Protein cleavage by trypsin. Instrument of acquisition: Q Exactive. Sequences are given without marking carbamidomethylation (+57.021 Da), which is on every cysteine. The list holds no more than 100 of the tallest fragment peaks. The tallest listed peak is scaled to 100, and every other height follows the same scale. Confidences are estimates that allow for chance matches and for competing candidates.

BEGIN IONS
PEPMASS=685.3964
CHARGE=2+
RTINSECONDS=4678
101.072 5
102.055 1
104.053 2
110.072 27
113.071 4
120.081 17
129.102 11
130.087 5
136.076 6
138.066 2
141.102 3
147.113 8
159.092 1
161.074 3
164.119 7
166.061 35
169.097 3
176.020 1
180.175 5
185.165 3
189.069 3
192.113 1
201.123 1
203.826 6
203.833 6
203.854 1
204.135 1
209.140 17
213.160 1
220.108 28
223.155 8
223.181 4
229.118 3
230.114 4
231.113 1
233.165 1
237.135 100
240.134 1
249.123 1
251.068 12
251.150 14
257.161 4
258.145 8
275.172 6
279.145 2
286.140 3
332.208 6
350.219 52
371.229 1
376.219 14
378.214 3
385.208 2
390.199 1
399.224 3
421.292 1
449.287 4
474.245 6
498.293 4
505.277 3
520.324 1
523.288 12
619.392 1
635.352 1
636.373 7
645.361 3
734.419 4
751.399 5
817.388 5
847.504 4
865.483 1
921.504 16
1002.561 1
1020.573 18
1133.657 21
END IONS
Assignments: 147.11 [y1+ +K] | 275.17 [y2+ +Q] | 376.22 [y3+ +T] | 523.29 [y4+ +F] | 636.37 [y5+ +I] | 751.40 [y6+ +D] | 921.50 [y8+ +GI] | 1020.57 [y9+ +V] | 1133.66 [y10+ +L] | 237.14 [b2+ +VH] | 350.22 [b3+ +L] | 449.29 [b4+ +V] | 619.39 [b6+ +GI] | 734.42 [b7+ +D] | 847.50 [b8+ +I] | 129.10 [y1-H2O+] | 130.09 [y1-NH3+] | 257.16 [y2-H2O+] | 258.15 [y2-NH3+] | 505.28 [y4-H2O+] | 1002.56 [y9-H2O+] | 332.21 [b3-H2O+] | 209.14 [a2+] | 421.29 [a4+] | 185.17 [int(LV-CO)] | 201.12 [int(ID-CO)] | 213.16 [int(LV)] | 223.16 [int(HL-CO)] | 229.12 [int(ID)] | 230.11 [int(TQ)] | 231.11 [int(FT-H2O)] | 249.12 [int(FT)] | 251.15 [int(HL)] | 286.14 [int(GID)] | 385.21 [int(VGID)] | 399.22 [int(GIDI)] | 101.07 [Imm-Q] | 110.07 [Imm-H] | 120.08 [Imm-F]
Possible sequences:
- VHLVGIDIFTQK - very high
Elemental formula: C64H104N16O17 | Matched intensity: 72% | Cleavages seen: 9 of 11 | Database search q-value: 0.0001 | Precursor neutral mass: 1368.778 Da | Stretches of unproven order: V1-H2, G5-I6